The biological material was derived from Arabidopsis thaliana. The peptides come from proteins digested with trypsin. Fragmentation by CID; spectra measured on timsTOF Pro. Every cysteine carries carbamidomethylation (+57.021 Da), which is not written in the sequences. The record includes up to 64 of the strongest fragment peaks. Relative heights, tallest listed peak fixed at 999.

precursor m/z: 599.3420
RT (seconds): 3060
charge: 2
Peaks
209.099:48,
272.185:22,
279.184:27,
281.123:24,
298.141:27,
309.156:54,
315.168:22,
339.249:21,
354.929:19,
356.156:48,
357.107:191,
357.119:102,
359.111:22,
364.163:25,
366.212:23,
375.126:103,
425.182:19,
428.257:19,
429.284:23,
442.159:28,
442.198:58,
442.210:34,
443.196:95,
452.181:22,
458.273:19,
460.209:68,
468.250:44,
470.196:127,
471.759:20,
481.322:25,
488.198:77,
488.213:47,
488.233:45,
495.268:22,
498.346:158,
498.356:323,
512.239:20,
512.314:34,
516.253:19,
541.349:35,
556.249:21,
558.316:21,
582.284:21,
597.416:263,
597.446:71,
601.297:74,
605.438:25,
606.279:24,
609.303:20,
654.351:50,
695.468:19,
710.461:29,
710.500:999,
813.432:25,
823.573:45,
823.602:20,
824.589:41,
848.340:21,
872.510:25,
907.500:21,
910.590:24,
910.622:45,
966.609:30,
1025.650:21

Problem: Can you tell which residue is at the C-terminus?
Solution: Arginine, written R.

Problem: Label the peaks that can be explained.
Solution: 498.346 y4 | 597.416 y5 | 710.500 y6 | 823.573 y7 | 910.622 y8 | 1025.650 y9 | 375.126 b4 | 488.198 b5 | 601.297 b6 | 481.322 y4-NH3 | 357.107 b4-H2O | 470.196 b5-H2O | 460.209 a5

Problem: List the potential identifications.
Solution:
  DGDSILVPIIR: 0.99

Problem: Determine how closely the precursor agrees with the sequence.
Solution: We calculate m/z 599.3455, so the error is -5.9 ppm.

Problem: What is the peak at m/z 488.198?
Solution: m/z 488.198 is assigned as b5, that is, the first 5 residues (DGDSI), charge 1+.